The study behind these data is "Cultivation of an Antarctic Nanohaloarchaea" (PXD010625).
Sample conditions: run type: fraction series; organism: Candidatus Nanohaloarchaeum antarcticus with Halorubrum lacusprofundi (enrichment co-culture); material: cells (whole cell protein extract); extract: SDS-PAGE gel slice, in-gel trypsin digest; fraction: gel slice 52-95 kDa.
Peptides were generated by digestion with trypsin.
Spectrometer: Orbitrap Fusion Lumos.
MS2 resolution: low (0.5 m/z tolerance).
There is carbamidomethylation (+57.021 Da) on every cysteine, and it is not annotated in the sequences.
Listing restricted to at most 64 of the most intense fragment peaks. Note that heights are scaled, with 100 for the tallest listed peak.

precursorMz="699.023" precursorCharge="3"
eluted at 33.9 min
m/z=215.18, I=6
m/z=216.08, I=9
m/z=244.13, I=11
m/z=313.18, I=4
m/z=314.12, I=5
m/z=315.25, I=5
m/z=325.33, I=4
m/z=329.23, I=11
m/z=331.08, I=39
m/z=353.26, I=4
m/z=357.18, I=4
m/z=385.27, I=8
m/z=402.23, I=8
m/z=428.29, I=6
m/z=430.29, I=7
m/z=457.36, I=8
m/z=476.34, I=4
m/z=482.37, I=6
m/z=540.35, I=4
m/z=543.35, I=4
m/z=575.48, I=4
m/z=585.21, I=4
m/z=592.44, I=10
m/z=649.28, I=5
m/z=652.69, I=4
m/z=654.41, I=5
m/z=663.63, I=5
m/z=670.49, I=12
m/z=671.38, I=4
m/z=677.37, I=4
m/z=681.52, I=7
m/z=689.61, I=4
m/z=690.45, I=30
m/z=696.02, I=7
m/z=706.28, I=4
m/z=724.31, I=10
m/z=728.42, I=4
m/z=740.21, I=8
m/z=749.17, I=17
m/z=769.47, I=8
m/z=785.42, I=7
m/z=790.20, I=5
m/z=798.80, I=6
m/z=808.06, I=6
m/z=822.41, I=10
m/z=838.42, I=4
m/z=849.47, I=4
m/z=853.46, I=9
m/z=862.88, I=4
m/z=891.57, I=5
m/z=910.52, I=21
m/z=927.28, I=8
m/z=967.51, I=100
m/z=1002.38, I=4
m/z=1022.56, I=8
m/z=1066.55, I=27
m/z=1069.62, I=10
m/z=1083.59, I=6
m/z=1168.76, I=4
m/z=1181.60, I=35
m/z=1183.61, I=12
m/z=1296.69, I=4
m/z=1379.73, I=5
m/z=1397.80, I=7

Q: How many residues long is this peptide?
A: It contains 20 residues.

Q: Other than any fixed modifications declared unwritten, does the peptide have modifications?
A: Nope.

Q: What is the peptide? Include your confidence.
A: ELGAEVVTLNGNIDGHFPGR (confident)

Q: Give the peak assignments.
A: y3 at 329.23 | y4 at 476.34 | y7 at 785.42 | y10 at 1069.62 | y11 at 1183.61 | y11++ at 592.44 | y12 at 1296.69 | y13 at 1397.80 | y14++ at 749.17 | y18++ at 927.28 | b11 at 1083.59 | y13-H2O at 1379.73 | y13-H2O++ at 690.45 | y14-H2O++ at 740.21 | b4-H2O at 353.26 | b11-NH3 at 1066.55 | y6 or a7 at 670.49

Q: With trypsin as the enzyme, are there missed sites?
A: No, none.

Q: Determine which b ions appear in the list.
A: b11.

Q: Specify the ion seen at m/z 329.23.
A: Peak at m/z 329.23, assigned y3: the last 3 residues (PGR), charge 1+.